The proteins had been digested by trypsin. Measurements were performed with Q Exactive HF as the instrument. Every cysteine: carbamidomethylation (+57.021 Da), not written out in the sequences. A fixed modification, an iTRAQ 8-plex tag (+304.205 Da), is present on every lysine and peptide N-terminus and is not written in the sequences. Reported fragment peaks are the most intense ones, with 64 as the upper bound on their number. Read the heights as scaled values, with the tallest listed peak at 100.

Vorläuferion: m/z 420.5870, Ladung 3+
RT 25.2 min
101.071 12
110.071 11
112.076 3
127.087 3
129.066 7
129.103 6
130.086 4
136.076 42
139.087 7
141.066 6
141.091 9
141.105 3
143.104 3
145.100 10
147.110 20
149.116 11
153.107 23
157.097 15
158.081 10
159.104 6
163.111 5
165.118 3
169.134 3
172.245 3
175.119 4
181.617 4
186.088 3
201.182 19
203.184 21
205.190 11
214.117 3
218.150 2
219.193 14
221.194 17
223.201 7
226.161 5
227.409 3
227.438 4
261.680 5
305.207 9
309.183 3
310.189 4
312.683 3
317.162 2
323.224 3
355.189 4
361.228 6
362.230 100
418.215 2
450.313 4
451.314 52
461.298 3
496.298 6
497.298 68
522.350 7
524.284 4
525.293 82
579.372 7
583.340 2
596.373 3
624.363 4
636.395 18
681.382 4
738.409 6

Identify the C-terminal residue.
That is lysine (K).

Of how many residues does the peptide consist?
It has 7 residues.

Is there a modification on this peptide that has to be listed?
The answer is no.

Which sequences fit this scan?
GYVGGAK (prob. 0.99)

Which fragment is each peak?
| m/z | ion |
|---|---|
| 362.230 | b_1 |
| 525.293 | b_2 |
| 497.298 | a_2 |
| 451.314 | y_1 |
| 136.076 | imm Y |
| 636.395 | y_4 |
| 157.097 | internal VG |
| 101.071 | internal GA-CO |
| 522.350 | y_2 |
| 579.372 | y_3 |
| 129.066 | internal GA |
| 129.103 | internal VG-CO |
| 738.409 | b_5 |
| 226.161 | y_1++ |
| 261.680 | y_2++ |
| 681.382 | b_4 |
| 310.189 | y_4-NH3++ |
| 624.363 | b_3 |
| 596.373 | a_3 |
| 186.088 | internal GGA |
| 214.117 | internal VGG |

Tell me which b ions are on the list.
b1, b2, b3, b4 and b5.

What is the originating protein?
Aladin (AAAS, A0A8C2XWG9), residues 375 to 381.